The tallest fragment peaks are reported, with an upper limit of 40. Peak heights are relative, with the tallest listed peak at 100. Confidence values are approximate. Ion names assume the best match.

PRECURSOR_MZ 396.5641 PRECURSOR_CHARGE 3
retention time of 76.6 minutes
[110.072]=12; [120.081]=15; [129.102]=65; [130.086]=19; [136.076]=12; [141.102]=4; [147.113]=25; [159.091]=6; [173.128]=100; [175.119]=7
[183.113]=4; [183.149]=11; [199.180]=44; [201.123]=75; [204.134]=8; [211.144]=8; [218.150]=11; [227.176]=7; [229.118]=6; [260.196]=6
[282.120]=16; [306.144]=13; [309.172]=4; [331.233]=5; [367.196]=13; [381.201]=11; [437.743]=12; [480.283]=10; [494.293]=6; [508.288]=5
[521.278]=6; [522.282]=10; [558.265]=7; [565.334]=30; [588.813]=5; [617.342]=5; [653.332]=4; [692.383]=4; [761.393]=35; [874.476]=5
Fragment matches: 173.128 [a2] | 201.123 [b2] | 129.102 [y1-18] | 199.180 [internal LL-28] | 761.393 [y7] | 147.113 [y1] | 130.086 [y1-17] | 282.120 [internal GSH] | 367.196 [y3] | 437.743 [y8^2] | 136.076 [imm. Y] | 110.072 [imm. H] | 381.201 [y7^2] | 480.283 [y4] | 204.134 [y2] | 227.176 [internal LL] | 874.476 [y8] | 617.342 [y5] | 183.113 [b2-18] | 309.172 [y5^2]
Candidate peptides:
1. SLLIGSHIYGK 99%
PTMs: none | Chemical formula: C55H90N14O15 | Source protein: ATP-sensitive inward rectifier potassium channel 1 (Kcnj1, O88335) | Location: 200-210 | Organism: Mus musculus | Residues whose order the peaks leave open: S1-L2, G5-S6

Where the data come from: The sample derives from Mus musculus. Sample conditions: genotype: wild type; material: kidney; extract: integral membrane fraction (carbonate-extracted); time: adult. Peptides were generated by digestion with trypsin.